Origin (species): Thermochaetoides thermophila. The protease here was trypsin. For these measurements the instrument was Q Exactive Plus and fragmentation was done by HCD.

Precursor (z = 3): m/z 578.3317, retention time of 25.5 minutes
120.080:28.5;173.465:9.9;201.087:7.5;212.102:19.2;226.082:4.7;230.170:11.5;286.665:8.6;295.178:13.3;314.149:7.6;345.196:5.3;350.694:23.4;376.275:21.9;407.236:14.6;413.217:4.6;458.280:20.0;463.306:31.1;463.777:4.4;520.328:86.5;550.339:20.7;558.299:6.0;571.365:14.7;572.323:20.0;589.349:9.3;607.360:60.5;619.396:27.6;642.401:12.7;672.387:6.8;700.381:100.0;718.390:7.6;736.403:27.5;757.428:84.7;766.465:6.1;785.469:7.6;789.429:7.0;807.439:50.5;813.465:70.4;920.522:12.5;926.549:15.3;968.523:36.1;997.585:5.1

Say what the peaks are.
y1 376.275; y2 463.306; y3 550.339; y4 607.360; y5 736.403; y6 807.439; y7 920.522; b1 345.196; b2 458.280; b3 572.323; b4 700.381; b5 813.465; b6 926.549; b7 997.585; y4-H2O 589.349; y4-H2O²⁺ 295.178; y5-H2O 718.390; y6-H2O 789.429; a4 672.387; a5 785.469; internal-AE 201.087; tag ion 230.170

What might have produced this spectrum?
1. (tmt)-DINQLIAEGSSK(tmt) (99%)

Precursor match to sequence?
Using the theoretical m/z of 578.3330, one obtains an error of -2.3 ppm.

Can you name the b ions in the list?
b1, b2, b3, b4, b5, b6 and b7.